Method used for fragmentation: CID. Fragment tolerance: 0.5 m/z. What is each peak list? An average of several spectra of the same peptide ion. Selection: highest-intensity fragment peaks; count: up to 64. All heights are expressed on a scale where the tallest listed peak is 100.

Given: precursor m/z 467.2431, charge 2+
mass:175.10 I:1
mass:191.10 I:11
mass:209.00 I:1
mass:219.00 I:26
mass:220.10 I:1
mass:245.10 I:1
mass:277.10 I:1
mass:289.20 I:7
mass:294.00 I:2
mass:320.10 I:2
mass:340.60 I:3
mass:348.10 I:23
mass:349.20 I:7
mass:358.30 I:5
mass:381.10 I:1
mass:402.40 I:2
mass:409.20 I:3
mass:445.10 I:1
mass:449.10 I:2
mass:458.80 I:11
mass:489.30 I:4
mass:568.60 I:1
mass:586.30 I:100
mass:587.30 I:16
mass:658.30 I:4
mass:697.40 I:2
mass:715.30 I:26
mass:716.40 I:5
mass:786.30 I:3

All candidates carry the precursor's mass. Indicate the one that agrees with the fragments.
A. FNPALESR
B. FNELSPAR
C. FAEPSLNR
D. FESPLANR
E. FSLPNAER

FAEPSLNR, choice C. The b and y ions that match come to 2 for A, 2 for B, 13 for C, 4 for D and 8 for E.

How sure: 0.99
Identified fragments: 175.10 is y1, 191.10 is a2, 219.00 is b2, 289.20 is y2, 320.10 is a3, 348.10 is b3, 358.30 is y6++, 489.30 is y4, 586.30 is y5, 587.30 is y5 iso1, 715.30 is y6, 716.40 is y6 iso1, 786.30 is y7